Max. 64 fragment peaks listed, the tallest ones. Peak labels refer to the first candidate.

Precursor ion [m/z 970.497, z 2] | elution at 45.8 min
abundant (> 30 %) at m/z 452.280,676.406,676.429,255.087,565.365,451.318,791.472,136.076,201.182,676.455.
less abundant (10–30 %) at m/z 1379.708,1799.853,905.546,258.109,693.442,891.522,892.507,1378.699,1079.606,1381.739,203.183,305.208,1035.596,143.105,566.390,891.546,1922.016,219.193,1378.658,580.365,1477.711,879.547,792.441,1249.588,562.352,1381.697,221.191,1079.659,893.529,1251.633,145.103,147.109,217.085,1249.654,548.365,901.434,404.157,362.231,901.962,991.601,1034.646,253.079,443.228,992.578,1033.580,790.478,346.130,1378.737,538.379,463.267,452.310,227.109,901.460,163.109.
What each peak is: 1249.59 is y11 | 1378.66 is y12 | 1477.71 is y13 | 362.23 is b1 | 562.35 is b3 | 136.08 is Imm-Y
Assignment: [+304.2054]-GTVEGFSYIMFATGR
How sure: 90%
Other possibilities: none close
Mods: an iTRAQ 8-plex tag on the N-terminus | Chemical formula: C81[13C]7H134N21[15N]O25S | Calculated mass: 1938.9816 Da | Intensity explained: 8% | Bond coverage: 4 of 14 | Protein match: Glutathione reductase (Ahy_A06g026393, A0A445CKD7) | Protein's organism: Arachis hypogaea | Measured neutral mass: 1938.979 Da

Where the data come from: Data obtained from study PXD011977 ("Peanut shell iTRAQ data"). Biological source: Arachis hypogaea. Sample details: run type: fraction series; material: shell; extract: high-pH reversed-phase peptide fraction; itraq channels: mixed treatment conditions. The peptides result from digestion with trypsin. Which instrument? TripleTOF 5600.